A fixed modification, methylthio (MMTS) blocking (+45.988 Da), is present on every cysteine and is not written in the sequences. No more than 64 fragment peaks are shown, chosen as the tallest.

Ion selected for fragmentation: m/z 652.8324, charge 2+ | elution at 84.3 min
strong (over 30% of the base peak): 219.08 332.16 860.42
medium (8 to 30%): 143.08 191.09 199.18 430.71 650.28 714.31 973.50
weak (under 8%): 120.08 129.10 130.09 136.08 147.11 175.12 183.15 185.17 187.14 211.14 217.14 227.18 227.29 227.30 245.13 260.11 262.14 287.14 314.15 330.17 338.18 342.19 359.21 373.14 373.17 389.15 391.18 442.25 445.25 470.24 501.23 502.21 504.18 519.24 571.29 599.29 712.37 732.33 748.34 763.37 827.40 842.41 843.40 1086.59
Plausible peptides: {"SMIIPLMQEDK": "99%"}
Monoisotopic mass: 1303.6516 Da
Precursor error: -1.0 ppm
Explained intensity: 89%
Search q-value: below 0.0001
Order taken from the database: S1-M2
Fragment assignments: 129.10 y1-H2O | 130.09 y1-NH3 | 147.11 y1 | 183.15 internal-IP-CO | 191.09 a2 | 199.18 internal-II-CO | 211.14 internal-IP | 217.14 internal-MI-CO | 219.08 b2 | 227.18 internal-II | 245.13 internal-MI | 260.11 internal-MQ | 262.14 y2 | 314.15 b3-H2O | 332.16 b3 | 342.19 internal-PLM | 373.14 internal-QED | 373.17 y3-H2O | 389.15 internal-MQE | 391.18 y3 | 430.71 y7++ | 445.25 b4 | 470.24 internal-PLMQ | 501.23 y4-H2O | 502.21 y4-NH3 | 504.18 internal-MQED | 519.24 y4 | 599.29 internal-PLMQE | 650.28 y5 | 714.31 internal-PLMQED | 763.37 y6 | 842.41 y7-H2O | 843.40 y7-NH3 | 860.42 y7 | 973.50 y8 | 1086.59 y9

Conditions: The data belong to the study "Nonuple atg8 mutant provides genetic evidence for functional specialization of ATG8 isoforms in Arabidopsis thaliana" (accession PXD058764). The origin of the sample is Arabidopsis thaliana. Peptides were generated by digestion with trypsin. Fragmentation by HCD; spectra measured on Orbitrap Exploris 480.